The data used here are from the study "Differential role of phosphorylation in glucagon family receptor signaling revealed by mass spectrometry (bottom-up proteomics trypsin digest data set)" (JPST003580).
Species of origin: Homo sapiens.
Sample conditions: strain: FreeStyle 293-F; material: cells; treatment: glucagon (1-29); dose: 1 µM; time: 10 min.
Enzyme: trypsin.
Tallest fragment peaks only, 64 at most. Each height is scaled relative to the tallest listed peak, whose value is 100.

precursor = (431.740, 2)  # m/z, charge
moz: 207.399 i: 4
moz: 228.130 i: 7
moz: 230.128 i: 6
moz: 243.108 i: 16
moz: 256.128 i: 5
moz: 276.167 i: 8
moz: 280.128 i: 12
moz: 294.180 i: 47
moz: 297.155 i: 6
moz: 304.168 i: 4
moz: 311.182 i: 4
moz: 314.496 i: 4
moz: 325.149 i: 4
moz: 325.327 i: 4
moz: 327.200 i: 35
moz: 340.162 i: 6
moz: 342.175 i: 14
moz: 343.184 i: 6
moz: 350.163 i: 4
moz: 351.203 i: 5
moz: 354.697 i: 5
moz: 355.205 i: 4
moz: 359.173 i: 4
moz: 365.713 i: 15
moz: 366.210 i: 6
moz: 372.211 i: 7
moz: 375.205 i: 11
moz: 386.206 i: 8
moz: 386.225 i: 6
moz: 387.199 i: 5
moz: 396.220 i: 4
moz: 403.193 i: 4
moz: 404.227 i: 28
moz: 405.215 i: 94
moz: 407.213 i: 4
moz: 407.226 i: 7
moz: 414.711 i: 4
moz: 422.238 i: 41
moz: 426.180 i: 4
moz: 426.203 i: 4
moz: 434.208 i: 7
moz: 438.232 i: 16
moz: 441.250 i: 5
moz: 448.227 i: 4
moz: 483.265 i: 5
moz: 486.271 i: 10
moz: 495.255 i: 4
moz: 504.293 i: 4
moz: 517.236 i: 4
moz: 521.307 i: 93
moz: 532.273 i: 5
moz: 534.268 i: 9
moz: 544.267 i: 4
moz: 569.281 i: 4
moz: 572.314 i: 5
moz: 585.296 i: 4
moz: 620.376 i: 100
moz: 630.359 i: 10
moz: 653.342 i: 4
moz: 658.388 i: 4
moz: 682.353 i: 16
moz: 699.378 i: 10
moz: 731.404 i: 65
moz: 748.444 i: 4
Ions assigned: {"294.18": "y2+ +FK", "422.24": "y3+ +Q", "521.31": "y4+ +V", "620.38": "y5+ +V", "748.44": "y6+ +Q", "243.11": "b2+ +(cam)-GQ", "342.18": "b3+ +V", "441.25": "b4+ +V", "276.17": "y2-H2O+", "404.23": "y3-H2O+", "405.22": "y3-NH3+", "731.40": "y6-NH3+", "366.21": "y6-NH3++", "325.15": "b3-NH3+", "327.20": "internal QVV", "375.21": "internal VQF"}
Peptide: (cam)-GQVVQFK (90%)
Mods: carbamidomethylation on the N-terminus
Molecular formula: C39H63N11O11
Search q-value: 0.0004
From protein: Lipoamide acyltransferase component of branched-chain alpha-keto acid dehydrogenase complex, mitochondrial (DBT, P11182)
Location: 62-68
Protein's organism: Homo sapiens
Observed mass: 861.465 Da